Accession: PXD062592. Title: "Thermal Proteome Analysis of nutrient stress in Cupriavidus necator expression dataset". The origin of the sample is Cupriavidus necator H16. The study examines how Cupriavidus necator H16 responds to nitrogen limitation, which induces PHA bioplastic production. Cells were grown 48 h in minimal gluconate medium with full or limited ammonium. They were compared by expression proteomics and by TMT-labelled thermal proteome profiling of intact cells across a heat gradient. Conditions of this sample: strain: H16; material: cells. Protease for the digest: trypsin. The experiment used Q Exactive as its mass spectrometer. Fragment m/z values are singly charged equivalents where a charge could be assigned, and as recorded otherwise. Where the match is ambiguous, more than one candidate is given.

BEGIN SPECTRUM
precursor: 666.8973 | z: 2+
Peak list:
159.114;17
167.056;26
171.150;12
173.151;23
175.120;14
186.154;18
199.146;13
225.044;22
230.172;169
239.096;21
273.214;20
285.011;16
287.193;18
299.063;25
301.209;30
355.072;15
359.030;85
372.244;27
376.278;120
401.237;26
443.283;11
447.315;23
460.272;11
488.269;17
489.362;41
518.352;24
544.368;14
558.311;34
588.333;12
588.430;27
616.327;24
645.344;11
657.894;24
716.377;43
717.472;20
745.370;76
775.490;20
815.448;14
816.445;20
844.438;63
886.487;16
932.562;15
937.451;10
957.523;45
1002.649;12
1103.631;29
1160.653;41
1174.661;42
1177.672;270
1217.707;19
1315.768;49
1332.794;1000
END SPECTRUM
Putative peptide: [TMT6plex]-AAADSAVAAK[TMT6plex], 0.99
Mods: a TMT 6/10/11-plex tag on the N-terminus and a TMT 6/10/11-plex tag on K10; Theoretical neutral mass: 1331.7815 Da; Precursor error: -1.1 ppm; Share of listed intensity explained: 58%; Bond coverage: 9 of 9; Protein: Cation/multidrug efflux system, mebrane-fusion component (acrA8, Q0K3P5); Organism: Cupriavidus necator; Observed mass: 1331.780 Da
What each peak is: 376.278 y1 | 447.315 y2 | 518.352 y3 | 775.490 y6 | 301.209 b1 | 372.244 b2 | 443.283 b3 | 558.311 b4 | 645.344 b5 | 716.377 b6 | 815.448 b7 | 886.487 b8 | 957.523 b9 | 273.214 a1 | 657.894 precursor-H2O²⁺ | 1332.794 precursor | 230.172 whole tag
Looks chimeric with: [TMT6plex]-GNSQEVIK[TMT6plex]/2 at m/z 666.90, with 401.237 b2 | 488.269 b3 | 489.362 y2 | 588.430 y3 | 616.327 b4 | 717.472 y4 | 745.370 b5 | 844.438 b6 | 932.562 y6